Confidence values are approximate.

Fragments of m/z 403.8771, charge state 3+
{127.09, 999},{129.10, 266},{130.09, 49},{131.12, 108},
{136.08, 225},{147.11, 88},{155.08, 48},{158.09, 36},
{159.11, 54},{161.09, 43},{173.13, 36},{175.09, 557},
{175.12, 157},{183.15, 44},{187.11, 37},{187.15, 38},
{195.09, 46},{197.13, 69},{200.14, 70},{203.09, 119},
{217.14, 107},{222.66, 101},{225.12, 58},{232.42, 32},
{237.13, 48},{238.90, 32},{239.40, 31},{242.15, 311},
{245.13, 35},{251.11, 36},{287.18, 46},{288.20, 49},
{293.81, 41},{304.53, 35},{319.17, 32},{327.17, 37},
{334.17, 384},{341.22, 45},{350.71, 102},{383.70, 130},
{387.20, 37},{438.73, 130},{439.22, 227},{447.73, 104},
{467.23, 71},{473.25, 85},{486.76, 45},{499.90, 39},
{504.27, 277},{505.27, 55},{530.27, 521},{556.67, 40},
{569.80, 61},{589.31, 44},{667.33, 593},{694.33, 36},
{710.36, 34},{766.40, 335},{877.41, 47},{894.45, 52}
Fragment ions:
175.12: y1 +R
473.25: y5
530.27: y6 +G
667.33: y7 +H
334.17: y7²⁺
766.40: y8 +V
383.70: y8²⁺
894.45: y9 +Q
447.73: y9²⁺
504.27: y10²⁺ +L
203.09: b2 +AM
158.09: y1-NH3
438.73: y9-H2O²⁺
439.22: y9-NH3²⁺
175.09: a2
127.09: int(GP-CO)
155.08: int(GP)
195.09: int(HG)
237.13: int(VH)
242.15: int(LQ)
341.22: int(LQV)
Match: AMLQVHGGSGPR 0.99
Modifications: none
Formula: C50H84N18O15S
Share of listed intensity explained: 68%
Bond coverage: 7 of 11
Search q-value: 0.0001
Source protein: Basement membrane-specific heparan sulfate proteoglycan core protein (Hspg2, Q05793)
Location: 1945-1956
Species: Mus musculus
Order taken from the database: A1-M2, G8-P11

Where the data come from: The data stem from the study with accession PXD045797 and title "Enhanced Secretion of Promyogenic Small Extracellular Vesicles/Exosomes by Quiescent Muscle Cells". Sample origin: Mus musculus. Experimental condition: strain: C2C12A2 myoblast subclone; material: small extracellular vesicles (exosomes) from culture supernatant; extract: ultracentrifugation exosome pellet, SDS-PAGE in-gel trypsin digest. Protein digestion was performed with trypsin. MS2 spectra: HCD, acquired on Orbitrap Exploris 240.